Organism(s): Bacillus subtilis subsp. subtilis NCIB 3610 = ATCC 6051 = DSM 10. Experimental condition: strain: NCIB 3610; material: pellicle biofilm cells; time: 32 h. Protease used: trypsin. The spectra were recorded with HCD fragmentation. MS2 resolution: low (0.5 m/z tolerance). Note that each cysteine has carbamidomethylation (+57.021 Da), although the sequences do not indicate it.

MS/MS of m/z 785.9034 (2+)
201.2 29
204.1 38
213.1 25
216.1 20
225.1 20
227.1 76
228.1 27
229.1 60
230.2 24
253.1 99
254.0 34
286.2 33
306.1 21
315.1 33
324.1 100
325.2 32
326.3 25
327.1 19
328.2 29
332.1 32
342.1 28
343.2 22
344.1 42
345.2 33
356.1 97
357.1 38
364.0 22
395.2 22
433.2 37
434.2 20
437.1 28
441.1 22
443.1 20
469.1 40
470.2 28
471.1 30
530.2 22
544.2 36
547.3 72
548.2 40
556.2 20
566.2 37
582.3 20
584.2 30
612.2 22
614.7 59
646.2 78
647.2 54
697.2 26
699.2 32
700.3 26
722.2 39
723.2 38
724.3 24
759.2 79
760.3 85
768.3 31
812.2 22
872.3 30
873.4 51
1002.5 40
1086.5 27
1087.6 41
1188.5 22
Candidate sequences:
1. LDDPEEIIVNTQGK	0.99
Chemical formula: C67H111N17O26; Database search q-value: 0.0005; Taxon: Bacillus subtilis; Order taken from the database: L1-D2, G13-K14
Identified fragments: 204.1 (y2 +GK), 332.1 (y3 +Q), 433.2 (y4 +T), 547.3 (y5 +N), 646.2 (y6 +V), 759.2 (y7 +I), 229.1 (b2 +LD), 344.1 (b3 +D), 441.1 (b4 +P), 699.2 (b6 +EE), 530.2 (y5-NH3), 201.2 (a2)